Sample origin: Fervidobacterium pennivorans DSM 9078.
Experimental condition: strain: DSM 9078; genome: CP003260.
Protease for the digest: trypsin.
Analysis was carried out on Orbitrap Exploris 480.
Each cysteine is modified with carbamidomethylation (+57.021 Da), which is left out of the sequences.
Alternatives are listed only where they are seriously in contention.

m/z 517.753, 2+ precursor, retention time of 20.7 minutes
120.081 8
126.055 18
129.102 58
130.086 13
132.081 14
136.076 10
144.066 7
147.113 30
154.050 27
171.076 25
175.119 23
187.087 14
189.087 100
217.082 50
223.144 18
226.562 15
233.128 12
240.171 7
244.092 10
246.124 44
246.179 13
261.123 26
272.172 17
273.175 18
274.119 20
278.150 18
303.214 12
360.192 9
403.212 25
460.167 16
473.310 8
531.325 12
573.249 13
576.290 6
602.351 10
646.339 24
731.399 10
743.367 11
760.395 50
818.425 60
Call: SESEENIVK
Confidence in the match: near certain, 99%
Modified residues: none
Monoisotopic mass: 1033.4928 Da
Intensity explained: 42%
Protein's organism: Fervidobacterium pennivorans
Precursor neutral mass: 1033.491 Da
Residues the ladder does not order: S1-E2, N6-I7
Ions assigned: 147.113 -> y(1), 246.179 -> y(2), 473.310 -> y(4), 602.351 -> y(5), 731.399 -> y(6), 818.425 -> y(7), 217.082 -> b(2), 129.102 -> y(1)-H2O, 130.086 -> y(1)-NH3, 189.087 -> a(2), 460.167 -> internal-SEEN